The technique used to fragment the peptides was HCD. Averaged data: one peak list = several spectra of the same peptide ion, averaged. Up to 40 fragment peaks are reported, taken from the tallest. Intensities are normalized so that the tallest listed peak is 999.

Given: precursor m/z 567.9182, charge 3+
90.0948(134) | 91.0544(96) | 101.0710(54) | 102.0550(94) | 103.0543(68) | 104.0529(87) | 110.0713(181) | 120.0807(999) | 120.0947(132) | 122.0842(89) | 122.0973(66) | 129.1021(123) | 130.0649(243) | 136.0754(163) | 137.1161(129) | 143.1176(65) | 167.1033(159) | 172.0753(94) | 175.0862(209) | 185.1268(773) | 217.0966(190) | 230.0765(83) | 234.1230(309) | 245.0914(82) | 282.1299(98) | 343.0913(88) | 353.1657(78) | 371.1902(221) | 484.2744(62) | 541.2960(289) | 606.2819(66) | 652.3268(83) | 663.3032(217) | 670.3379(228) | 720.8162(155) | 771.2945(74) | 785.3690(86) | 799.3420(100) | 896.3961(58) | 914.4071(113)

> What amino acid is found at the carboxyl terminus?
Arginine, R.

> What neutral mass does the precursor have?
From (m/z − 1.00728) × 3 we get 1700.733 Da.

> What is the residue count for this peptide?
Peptide length = 14 residues.

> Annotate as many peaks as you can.
102.0550	E immonium
104.0529	M immonium
120.0807	F immonium
185.1268	y1
230.0765	DN internal
234.1230	a2
245.0914	b2-NH3
371.1902	y3
484.2744	y4
541.2960	y5
606.2819	y10++
652.3268	y6-H2O
663.3032	y11++
670.3379	y6
720.8162	y12++
785.3690	y7
896.3961	y8-H2O
914.4071	y8

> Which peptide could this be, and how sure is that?
NFDNMR[Label:13C(6)15N(4)]EDEGLADR[Label:13C(6)15N(4)], 99%